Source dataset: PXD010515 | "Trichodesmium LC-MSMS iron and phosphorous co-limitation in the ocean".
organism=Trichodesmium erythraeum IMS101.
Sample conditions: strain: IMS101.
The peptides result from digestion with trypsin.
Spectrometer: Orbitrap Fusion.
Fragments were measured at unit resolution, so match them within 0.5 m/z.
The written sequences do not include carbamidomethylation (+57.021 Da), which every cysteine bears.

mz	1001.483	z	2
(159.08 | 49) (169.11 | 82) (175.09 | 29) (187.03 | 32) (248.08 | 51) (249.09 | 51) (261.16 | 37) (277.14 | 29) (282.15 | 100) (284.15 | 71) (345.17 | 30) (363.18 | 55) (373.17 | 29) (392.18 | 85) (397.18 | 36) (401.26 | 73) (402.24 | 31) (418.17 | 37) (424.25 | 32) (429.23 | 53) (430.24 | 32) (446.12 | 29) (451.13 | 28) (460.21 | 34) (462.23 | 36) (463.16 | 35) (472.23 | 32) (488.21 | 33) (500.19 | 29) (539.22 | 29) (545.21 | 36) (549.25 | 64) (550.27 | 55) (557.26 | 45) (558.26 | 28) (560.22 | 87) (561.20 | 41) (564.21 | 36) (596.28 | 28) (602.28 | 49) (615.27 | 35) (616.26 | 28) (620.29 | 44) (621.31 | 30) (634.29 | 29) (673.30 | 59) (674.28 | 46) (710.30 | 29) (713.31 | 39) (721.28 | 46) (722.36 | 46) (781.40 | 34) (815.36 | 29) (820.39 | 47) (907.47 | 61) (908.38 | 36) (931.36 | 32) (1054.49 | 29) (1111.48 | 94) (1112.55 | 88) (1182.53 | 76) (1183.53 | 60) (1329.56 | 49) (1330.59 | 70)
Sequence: FEDPALFAGFWTASVDTK - 0.99
Formula: C95H132N20O28; Theoretical neutral mass: 2000.9520 Da; Matched intensity: 39%; Backbone bonds with an ion: 14 of 17; Source protein: Radical SAM (Tery_4389, Q10WJ6); Measured neutral mass: 2000.951 Da; Order taken from the database: F1-E2, P4-A5, T17-K18
Annotated peaks:
(159.08 | 49) [Imm-W] (169.11 | 82) [?] (175.09 | 29) [?] (187.03 | 32) [?] (248.08 | 51) [y(2)] (249.09 | 51) [?] (261.16 | 37) [?] (277.14 | 29) [b(2)] (282.15 | 100) [?] (284.15 | 71) [?] (345.17 | 30) [y(3)-H2O] (363.18 | 55) [y(3)] (373.17 | 29) [?] (392.18 | 85) [b(3)] (397.18 | 36) [?] (401.26 | 73) [?] (402.24 | 31) [?] (418.17 | 37) [?] (424.25 | 32) [?] (429.23 | 53) [?] (430.24 | 32) [?] (446.12 | 29) [?] (451.13 | 28) [?] (460.21 | 34) [?] (462.23 | 36) [y(4)] (463.16 | 35) [?] (472.23 | 32) [?] (488.21 | 33) [?] (500.19 | 29) [?] (539.22 | 29) [?] (545.21 | 36) [?] (549.25 | 64) [y(5)] (550.27 | 55) [?] (557.26 | 45) [?] (558.26 | 28) [?] (560.22 | 87) [b(5)] (561.20 | 41) [b(5)+i] (564.21 | 36) [?] (596.28 | 28) [?] (602.28 | 49) [?] (615.27 | 35) [?] (616.26 | 28) [?] (620.29 | 44) [y(6)] (621.31 | 30) [?] (634.29 | 29) [?] (673.30 | 59) [b(6)] (674.28 | 46) [?] (710.30 | 29) [?] (713.31 | 39) [?] (721.28 | 46) [y(7)] (722.36 | 46) [?] (781.40 | 34) [?] (815.36 | 29) [?] (820.39 | 47) [b(7)] (907.47 | 61) [y(8)] (908.38 | 36) [y(8)+i] (931.36 | 32) [?] (1054.49 | 29) [y(9)] (1111.48 | 94) [y(10)] (1112.55 | 88) [?] (1182.53 | 76) [y(11)] (1183.53 | 60) [y(11)+i] (1329.56 | 49) [y(12)] (1330.59 | 70) [?]